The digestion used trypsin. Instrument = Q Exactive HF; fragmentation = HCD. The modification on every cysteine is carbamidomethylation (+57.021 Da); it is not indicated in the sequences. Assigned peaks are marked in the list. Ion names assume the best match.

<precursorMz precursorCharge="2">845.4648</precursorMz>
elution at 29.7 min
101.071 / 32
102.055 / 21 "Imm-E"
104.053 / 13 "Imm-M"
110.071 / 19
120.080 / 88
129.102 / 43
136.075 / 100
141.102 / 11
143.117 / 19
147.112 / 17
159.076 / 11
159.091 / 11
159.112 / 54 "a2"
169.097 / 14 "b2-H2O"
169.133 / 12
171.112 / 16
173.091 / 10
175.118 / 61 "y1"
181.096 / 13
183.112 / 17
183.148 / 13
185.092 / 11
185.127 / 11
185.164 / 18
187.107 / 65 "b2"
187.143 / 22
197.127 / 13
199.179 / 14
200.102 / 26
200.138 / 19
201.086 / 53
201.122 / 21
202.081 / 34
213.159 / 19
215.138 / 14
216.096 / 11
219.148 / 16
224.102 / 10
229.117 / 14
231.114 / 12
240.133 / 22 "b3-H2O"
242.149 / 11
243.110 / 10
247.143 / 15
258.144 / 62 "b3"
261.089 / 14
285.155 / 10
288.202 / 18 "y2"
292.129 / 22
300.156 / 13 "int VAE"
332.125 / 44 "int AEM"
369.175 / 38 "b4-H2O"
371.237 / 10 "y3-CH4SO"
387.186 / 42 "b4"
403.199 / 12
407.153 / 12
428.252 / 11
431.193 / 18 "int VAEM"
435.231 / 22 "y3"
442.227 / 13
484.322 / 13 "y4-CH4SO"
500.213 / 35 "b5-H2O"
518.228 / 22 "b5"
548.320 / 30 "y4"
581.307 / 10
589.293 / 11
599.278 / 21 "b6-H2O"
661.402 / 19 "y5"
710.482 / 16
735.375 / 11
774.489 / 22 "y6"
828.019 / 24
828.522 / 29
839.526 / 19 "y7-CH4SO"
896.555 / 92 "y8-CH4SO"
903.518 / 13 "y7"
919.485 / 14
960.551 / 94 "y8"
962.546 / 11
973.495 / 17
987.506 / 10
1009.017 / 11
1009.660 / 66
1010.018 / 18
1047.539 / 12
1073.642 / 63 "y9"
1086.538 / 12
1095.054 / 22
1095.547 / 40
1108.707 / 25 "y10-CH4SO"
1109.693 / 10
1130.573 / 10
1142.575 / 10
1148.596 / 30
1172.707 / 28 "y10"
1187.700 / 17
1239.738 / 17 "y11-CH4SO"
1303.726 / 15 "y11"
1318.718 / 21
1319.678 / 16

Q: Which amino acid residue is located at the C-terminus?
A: It is arginine (R).

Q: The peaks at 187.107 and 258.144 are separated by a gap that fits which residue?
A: The residue mass of alanine (A) is 71.037, which matches the gap of 71.037.

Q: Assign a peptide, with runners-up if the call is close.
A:
* SVAEMVLGELLLM(ox)LR	99%

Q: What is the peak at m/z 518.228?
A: m/z 518.228 is due to b5, that is, the first 5 residues (SVAEM), charge 1+.